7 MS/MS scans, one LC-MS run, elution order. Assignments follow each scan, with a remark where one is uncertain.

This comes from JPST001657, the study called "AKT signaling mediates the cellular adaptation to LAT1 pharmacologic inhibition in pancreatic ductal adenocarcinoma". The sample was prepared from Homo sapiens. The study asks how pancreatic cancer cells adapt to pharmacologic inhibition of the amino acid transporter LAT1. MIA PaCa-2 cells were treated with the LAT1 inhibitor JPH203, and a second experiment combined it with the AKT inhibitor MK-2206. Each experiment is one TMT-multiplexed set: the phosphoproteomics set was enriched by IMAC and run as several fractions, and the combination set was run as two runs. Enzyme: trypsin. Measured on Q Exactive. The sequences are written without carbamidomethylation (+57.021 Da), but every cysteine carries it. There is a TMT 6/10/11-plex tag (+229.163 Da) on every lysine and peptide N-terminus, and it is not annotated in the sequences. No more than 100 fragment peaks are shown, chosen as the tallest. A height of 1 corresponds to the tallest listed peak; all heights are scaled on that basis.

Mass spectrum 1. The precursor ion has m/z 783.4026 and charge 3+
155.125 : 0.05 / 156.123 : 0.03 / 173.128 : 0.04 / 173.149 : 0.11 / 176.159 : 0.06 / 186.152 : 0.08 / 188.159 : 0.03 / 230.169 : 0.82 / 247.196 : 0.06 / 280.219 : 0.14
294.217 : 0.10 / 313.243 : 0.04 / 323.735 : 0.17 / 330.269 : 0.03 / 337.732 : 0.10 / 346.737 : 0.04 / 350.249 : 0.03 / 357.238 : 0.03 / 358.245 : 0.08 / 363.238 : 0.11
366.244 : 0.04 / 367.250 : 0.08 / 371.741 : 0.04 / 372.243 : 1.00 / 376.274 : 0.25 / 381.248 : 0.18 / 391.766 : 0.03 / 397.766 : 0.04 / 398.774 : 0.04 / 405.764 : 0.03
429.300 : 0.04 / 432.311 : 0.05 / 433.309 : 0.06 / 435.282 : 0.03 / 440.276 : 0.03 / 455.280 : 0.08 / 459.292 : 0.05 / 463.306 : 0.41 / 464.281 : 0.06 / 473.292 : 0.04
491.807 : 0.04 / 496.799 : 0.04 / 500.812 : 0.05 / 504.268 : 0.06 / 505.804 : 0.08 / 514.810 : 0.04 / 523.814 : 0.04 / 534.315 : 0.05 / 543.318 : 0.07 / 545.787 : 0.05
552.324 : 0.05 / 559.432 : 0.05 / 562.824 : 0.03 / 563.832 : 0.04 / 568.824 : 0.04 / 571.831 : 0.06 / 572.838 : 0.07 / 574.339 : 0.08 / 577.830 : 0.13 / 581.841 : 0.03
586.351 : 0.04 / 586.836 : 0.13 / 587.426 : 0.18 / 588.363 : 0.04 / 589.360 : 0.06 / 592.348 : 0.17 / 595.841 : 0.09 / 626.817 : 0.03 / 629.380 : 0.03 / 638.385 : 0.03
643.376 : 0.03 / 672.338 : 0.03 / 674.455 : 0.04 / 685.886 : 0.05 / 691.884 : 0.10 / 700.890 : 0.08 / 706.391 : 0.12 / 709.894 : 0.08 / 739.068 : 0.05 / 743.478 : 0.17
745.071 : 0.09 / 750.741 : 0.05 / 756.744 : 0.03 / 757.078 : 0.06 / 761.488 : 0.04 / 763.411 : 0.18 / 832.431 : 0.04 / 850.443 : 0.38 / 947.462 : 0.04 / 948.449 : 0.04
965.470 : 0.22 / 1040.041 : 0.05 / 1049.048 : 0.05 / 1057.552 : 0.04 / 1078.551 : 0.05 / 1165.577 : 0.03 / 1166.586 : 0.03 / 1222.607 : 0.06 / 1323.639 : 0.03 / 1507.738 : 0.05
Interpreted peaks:
376.274,y1 +K
463.306,y2 +S
592.348,y3 +E
706.391,y4 +N
763.411,y5 +G
850.443,y6 +S
965.470,y7 +D
1078.551,y8 +L
1165.577,y9 +S
1222.607,y10 +G
1507.738,y13 +PST
587.426,b1 +K
294.217,b1(2+)
674.455,b2 +S
337.732,b2(2+)
574.339,y3-18
832.431,y6-18
947.462,y7-18
948.449,y7-17
743.478,b3-98
372.243,b3-98(2+)
464.281,b5-98(2+)
504.268,b5-18(2+)
514.810,b6-98(2+)
1166.586,b7-17
543.318,b7-98(2+)
586.836,b8-98(2+)
626.817,b8-18(2+)
643.376,b9-98(2+)
700.890,b10-98(2+)
559.432,a1
750.741,precursor-98(3+)
230.169,whole tag
Best match: KSS[Phospho]PSTGSLDSGNESK
Confidence: likely
Next best: KSSPS[Phospho]TGSLDSGNESK (unlikely); KSSPST[Phospho]GSLDSGNESK (unlikely)
The doubt is over which residue is modified.
Protein match: Arf-GAP with coiled-coil, ANK repeat and PH domain-containing protein 2 (ACAP2, Q15057)
Species: Homo sapiens

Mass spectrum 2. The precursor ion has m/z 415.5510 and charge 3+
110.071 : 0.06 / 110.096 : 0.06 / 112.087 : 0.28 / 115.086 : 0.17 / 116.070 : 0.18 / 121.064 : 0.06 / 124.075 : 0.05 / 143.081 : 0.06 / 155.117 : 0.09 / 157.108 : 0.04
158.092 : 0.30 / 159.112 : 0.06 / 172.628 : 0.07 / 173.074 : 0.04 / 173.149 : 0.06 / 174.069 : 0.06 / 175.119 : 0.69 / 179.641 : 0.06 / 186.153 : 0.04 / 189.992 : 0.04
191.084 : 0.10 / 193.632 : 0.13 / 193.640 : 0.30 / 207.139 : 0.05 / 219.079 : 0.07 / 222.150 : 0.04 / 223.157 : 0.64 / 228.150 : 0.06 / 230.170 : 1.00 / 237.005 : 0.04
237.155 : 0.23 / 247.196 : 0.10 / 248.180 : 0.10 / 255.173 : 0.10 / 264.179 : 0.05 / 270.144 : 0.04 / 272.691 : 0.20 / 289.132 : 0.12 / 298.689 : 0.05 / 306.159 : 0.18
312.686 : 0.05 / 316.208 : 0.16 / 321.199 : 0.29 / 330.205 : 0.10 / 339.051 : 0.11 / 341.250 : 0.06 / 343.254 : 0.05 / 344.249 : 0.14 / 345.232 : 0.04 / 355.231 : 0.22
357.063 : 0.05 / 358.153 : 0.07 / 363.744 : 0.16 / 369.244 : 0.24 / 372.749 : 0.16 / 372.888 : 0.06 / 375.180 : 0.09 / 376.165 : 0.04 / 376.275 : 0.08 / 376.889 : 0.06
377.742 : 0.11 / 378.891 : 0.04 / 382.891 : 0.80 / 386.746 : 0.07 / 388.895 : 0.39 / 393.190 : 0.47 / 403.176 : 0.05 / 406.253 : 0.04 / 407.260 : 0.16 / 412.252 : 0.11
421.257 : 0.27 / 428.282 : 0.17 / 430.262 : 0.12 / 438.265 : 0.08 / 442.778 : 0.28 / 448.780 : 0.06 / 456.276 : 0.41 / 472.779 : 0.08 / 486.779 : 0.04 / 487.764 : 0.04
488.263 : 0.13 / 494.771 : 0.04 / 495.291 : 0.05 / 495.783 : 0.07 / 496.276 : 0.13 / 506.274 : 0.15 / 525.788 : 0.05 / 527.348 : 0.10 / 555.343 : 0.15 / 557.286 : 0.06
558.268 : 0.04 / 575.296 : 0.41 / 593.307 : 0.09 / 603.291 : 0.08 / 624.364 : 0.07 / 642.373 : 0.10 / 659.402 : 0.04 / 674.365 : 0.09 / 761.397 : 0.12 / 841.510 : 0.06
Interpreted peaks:
175.119,y1 +R
306.159,y2 +M
393.190,y3 +S
506.274,y4 +L
193.640,b1(2+) +R
237.155,b2(2+) +S
157.108,y1-18
158.092,y1-17
289.132,y2-17
375.180,y3-18
376.165,y3-17
488.263,y4-18
575.296,y5-98
674.365,y6-98
761.397,y7-98
456.276,b2-17
228.150,b2-18(2+)
555.343,b3-17
321.199,b4-98(2+)
377.742,b5-98(2+)
841.510,b6-98
421.257,b6-98(2+)
486.779,b7-98(2+)
382.891,precursor-98(3+)
112.087,imm. R-17
230.170,whole tag
Best match: RSVS[Phospho]LSMR
Confidence: probable
Protein match: BCL2/adenovirus E1B 19 kDa protein-interacting protein 3-like (BNIP3L, O60238)
Species: Homo sapiens

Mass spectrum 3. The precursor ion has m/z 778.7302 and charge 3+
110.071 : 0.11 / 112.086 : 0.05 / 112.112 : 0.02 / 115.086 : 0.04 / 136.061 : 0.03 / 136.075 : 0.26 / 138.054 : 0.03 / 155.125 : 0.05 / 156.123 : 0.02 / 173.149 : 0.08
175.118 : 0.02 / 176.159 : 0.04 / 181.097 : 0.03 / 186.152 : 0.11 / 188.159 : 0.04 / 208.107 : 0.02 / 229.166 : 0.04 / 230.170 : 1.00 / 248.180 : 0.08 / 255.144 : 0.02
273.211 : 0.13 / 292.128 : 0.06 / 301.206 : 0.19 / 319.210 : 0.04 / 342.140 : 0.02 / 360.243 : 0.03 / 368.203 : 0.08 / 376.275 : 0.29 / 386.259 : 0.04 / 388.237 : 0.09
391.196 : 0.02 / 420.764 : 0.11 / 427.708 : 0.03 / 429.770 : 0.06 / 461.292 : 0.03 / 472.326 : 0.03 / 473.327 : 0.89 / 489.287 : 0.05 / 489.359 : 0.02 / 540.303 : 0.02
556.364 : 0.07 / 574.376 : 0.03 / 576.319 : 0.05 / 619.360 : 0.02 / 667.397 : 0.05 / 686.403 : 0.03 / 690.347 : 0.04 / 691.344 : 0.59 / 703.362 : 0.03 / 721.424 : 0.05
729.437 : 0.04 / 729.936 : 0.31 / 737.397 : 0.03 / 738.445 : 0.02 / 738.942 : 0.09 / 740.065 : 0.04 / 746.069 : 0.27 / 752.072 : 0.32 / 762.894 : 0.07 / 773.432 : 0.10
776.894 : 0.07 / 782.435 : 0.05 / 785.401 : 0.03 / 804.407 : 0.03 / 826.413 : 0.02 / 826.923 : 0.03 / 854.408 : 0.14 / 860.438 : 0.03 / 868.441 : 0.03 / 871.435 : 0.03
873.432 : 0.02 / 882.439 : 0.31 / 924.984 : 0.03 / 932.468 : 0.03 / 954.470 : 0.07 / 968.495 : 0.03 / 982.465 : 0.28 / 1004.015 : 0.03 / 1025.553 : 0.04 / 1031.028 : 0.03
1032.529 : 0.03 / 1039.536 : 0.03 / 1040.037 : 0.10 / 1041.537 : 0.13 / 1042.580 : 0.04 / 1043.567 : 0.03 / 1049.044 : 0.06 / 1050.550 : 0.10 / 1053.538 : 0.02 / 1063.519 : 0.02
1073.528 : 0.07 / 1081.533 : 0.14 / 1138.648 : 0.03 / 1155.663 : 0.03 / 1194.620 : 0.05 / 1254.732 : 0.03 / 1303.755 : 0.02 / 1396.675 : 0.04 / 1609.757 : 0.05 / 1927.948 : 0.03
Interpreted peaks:
376.275,y1 +K
473.327,y2 +P
301.206,b1 +A
388.237,b2 +S
489.287,b3 +T
576.319,b4 +S
691.344,b5 +D
854.408,b6 +Y
982.465,b7 +Q
1081.533,b8 +V
1194.620,b9 +I
1396.675,b11 +SD
776.894,b12(2+) +R
556.364,y3-98
420.764,y5-98(2+)
1042.580,y7-98
1155.663,y8-98
1254.732,y9-98
773.432,y11-98(2+)
924.984,y14-98(2+)
968.495,y15-98(2+)
1063.519,b8-18
882.439,b14-98(2+)
273.211,a1
360.243,a2
461.292,a3
826.413,a6
954.470,a7
1053.538,a8
746.069,precursor-98(3+)
292.128,int(YQ)
391.196,int(YQV)
112.086,imm. R-17
136.075,imm. Y
230.170,whole tag
Best match: ASTSDYQVISDRQT[Phospho]PK
Confidence: confident
Protein match: Nucleoporin NUP35 (NUP35, Q8NFH5)
Species: Homo sapiens

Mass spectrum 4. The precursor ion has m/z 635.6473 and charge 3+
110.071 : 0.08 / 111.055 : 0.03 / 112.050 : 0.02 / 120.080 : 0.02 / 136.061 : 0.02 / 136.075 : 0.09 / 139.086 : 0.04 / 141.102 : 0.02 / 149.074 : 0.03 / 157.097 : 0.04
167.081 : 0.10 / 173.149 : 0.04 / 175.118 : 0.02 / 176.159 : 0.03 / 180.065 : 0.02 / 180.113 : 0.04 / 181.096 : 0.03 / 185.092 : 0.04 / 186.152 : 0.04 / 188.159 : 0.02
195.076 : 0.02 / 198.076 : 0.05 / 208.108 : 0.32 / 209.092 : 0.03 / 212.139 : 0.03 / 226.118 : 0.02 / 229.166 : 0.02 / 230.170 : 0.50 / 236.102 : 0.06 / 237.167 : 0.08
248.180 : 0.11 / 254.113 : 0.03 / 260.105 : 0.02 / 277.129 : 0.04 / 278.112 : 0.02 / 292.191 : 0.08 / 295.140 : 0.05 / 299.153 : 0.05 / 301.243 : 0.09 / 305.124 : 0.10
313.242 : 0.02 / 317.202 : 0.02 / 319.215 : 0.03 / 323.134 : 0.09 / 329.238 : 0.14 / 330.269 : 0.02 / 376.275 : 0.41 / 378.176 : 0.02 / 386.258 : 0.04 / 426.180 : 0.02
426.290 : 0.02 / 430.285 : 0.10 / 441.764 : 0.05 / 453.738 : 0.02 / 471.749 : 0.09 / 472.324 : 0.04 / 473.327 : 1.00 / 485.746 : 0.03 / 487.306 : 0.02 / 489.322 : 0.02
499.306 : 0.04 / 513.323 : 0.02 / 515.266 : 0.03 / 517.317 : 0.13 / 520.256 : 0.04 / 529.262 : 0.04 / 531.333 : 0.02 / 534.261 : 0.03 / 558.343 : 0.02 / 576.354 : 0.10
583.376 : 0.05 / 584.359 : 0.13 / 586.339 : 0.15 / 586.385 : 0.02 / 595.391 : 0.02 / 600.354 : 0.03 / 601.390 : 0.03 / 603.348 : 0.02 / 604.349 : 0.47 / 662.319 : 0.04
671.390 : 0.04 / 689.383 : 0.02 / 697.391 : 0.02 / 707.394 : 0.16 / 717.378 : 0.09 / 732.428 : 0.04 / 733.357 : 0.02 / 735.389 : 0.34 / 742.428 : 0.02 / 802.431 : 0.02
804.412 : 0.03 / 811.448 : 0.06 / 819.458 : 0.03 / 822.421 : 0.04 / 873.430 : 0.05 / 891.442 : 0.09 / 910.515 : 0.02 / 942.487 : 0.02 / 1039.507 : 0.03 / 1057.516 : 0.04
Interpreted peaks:
376.275,y1 +K
473.327,y2 +P
237.167,y2(2+)
601.390,y3 +Q
732.428,y4 +M
819.458,y5 +S
329.238,b1 +V
430.285,b2 +T
517.317,b3 +S
604.349,b4 +S
735.389,b5 +M
822.421,b6 +S
583.376,y3-18
584.359,y3-17
802.431,y5-17
499.306,b3-18
586.339,b4-18
717.378,b5-18
804.412,b6-18
891.442,b7-98
301.243,a1
489.322,a3
576.354,a4
707.394,a5
157.097,int(PS-28)
167.081,int(PS-18)
185.092,int(PS)
226.118,int(QP)
260.105,int(MQ)
230.170,whole tag
Best match: VTSSMSS[Phospho]PSMQPK
Confidence: confident
Protein match: Liprin-alpha-1 (PPFIA1, Q13136)
Species: Homo sapiens

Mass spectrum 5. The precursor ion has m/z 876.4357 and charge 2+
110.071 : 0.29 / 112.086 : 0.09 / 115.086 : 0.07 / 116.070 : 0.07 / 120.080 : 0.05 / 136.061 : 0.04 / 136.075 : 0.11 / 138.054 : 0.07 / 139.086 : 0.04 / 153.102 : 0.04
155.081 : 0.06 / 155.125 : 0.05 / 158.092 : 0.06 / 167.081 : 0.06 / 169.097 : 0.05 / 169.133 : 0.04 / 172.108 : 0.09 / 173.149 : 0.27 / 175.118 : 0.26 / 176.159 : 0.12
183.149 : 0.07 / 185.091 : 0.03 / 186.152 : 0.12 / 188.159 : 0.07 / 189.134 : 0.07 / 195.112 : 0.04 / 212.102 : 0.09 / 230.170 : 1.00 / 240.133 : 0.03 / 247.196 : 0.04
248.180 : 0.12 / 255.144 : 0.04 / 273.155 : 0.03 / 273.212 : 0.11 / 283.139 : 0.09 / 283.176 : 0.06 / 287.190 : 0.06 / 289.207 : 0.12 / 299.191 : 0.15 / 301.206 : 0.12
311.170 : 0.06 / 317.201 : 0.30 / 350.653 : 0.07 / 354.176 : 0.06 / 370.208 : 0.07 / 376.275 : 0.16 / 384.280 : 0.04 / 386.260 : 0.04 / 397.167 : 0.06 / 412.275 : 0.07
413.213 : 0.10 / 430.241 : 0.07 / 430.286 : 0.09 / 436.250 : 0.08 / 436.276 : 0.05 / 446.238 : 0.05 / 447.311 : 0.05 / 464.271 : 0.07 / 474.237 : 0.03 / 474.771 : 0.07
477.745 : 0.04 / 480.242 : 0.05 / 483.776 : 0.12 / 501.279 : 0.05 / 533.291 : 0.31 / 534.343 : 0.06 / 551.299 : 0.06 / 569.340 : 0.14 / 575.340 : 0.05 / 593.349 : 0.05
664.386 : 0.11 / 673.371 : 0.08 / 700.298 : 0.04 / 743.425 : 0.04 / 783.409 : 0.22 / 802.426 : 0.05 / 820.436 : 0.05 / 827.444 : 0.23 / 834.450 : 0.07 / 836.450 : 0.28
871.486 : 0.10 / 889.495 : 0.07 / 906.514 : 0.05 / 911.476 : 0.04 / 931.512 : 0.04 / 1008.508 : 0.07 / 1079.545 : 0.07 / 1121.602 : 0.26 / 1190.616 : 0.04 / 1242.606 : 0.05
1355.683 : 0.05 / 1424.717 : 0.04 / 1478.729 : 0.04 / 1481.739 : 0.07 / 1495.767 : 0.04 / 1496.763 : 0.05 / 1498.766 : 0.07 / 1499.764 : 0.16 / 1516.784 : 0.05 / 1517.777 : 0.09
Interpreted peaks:
175.118,y1 +R
430.241,y4 +PTG
501.279,y5 +A
783.409,y8 +PGQ
911.476,y9 +Q
1121.602,y11 +PL
317.201,b1 +S
464.271,b2 +F
158.092,y1-17
413.213,y4-17
1190.616,y12-98
533.291,b3-98
743.425,b5-98
871.486,b6-98
289.207,a1
436.276,a2
827.444,precursor-98(2+)
283.139,int(QPG)
354.176,int(PGQA)
112.086,imm. R-17
120.080,imm. F
230.170,whole tag
Best match: SFS[Phospho]PLQPGQAPTGR
Confidence: probable
Protein match: Autophagy-related protein 9A (ATG9A, Q7Z3C6)
Species: Homo sapiens

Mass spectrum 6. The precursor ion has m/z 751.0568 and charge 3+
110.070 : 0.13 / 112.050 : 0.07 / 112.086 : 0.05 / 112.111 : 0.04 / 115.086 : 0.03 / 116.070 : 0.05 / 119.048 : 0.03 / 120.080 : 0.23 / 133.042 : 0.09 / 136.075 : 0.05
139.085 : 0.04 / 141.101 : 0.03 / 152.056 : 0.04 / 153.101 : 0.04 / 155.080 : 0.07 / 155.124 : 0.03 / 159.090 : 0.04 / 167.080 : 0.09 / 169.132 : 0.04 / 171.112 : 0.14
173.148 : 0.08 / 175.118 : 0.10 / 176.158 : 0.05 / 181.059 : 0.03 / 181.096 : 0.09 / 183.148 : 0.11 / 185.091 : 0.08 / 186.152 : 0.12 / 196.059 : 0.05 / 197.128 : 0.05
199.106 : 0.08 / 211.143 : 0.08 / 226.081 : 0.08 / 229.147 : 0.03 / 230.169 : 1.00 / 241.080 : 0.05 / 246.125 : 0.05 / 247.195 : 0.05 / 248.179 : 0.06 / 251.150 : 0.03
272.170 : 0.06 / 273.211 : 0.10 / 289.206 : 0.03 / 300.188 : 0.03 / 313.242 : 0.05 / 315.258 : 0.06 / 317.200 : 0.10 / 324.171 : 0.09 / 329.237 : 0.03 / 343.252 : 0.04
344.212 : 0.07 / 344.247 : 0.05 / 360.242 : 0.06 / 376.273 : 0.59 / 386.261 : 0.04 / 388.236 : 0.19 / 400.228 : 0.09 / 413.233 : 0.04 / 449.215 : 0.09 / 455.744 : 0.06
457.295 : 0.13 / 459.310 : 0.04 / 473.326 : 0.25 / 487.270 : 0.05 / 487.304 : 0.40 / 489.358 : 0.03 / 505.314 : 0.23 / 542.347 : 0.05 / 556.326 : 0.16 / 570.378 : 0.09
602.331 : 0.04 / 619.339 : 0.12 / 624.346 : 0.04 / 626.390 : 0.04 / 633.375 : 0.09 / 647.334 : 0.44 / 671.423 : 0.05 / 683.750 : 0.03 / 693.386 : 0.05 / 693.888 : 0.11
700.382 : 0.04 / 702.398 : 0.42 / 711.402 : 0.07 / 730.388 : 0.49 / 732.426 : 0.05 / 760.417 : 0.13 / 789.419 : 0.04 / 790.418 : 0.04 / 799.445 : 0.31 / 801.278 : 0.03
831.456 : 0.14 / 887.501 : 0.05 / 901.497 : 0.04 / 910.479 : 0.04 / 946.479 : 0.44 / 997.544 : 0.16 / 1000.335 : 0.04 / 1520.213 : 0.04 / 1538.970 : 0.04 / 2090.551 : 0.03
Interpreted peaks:
376.273,y1 +K
505.314,y2 +E
633.375,y3 +Q
449.215,y5(2+) +PS[Phospho]
317.200,b1 +S
388.236,b2 +A
487.304,b3 +V
647.334,b4 +C
760.417,b5 +I
831.456,b6 +A
946.479,b7 +D
702.398,y4-98
799.445,y5-98
400.228,y5-98(2+)
997.544,y7-98
289.206,a1
360.242,a2
459.310,a3
619.339,a4
732.426,a5
133.042,imm. C(cam)
230.169,whole tag
Best match: SAVCIADPLPTPS[Phospho]QEK
Confidence: confident
Protein match: Ribonucleases P/MRP protein subunit POP1 (POP1, Q99575)
Species: Homo sapiens

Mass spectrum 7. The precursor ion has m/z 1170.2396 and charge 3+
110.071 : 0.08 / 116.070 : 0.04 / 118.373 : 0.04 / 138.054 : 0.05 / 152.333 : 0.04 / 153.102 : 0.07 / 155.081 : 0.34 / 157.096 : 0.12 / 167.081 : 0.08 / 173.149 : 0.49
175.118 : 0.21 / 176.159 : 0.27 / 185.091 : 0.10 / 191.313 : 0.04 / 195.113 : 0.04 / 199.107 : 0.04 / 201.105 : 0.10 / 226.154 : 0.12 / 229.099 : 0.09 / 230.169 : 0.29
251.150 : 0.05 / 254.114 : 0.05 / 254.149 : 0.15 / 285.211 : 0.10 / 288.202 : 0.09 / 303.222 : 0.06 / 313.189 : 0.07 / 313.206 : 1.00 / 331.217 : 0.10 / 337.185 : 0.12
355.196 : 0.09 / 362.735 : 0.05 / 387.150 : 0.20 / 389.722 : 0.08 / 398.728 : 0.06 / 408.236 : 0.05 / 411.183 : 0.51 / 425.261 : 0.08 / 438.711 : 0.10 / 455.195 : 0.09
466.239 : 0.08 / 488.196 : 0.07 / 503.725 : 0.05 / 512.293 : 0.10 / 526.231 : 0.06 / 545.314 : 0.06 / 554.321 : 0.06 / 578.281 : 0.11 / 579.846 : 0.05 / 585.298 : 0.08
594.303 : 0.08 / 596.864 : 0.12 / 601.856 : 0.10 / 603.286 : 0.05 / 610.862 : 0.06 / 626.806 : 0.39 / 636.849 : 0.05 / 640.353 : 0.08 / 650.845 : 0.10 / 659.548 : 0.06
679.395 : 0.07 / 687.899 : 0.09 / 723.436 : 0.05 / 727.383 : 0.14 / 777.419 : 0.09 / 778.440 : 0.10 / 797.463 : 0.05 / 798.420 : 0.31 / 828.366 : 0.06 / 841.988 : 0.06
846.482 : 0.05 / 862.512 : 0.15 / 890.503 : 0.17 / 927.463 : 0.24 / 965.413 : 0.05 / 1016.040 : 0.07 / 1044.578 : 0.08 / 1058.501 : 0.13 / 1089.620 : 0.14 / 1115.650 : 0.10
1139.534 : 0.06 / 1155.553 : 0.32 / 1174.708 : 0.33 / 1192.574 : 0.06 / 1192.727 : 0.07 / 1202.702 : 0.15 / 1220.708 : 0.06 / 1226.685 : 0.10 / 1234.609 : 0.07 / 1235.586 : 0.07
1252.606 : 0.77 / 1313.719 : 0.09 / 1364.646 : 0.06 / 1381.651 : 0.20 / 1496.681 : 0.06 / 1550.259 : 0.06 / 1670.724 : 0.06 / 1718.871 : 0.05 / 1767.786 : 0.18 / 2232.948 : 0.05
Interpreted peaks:
175.118,y1 +R
288.202,y2 +L
425.261,y3 +H
512.293,y4 +S
640.353,y5 +Q
727.383,y6 +S
798.420,y7 +A
927.463,y8 +E
1058.501,y9 +M
1155.553,y10 +P
578.281,y10(2+)
1252.606,y11 +P
626.806,y11(2+)
1381.651,y12 +E
1496.681,y13 +D
1670.724,y15 +SS
1767.786,y16 +P
411.183,b1 +T[Phospho]
438.711,b5(2+)
594.303,b8(2+) +LPT
650.845,b9(2+) +I
777.419,b12(2+) +PGV
408.236,y3-17
1235.586,y11-17
778.440,b5-98
389.722,b5-98(2+)
1089.620,b8-98
545.314,b8-98(2+)
585.298,b8-18(2+)
1202.702,b9-98
601.856,b9-98(2+)
155.081,int(PG)
157.096,int(GV)
167.081,int(SP-18)
185.091,int(SP)
195.113,int(PP)
199.107,int(PT)
201.105,int(PM-28)
229.099,int(PM)
251.150,int(HL)
254.149,int(PGV)
355.196,int(PGVT)
387.150,int(PSSD)
455.195,int(EPPM)
466.239,int(PPRD)
526.231,int(PPMEA)
110.071,imm. H
230.169,whole tag
Best match: T[Phospho]PPRDLPTIPGVTSPSSDEPPMEASQSHLR
Confidence: confident
Protein match: Eukaryotic translation initiation factor 4E-binding protein 1 (EIF4EBP1, Q13541)
Species: Homo sapiens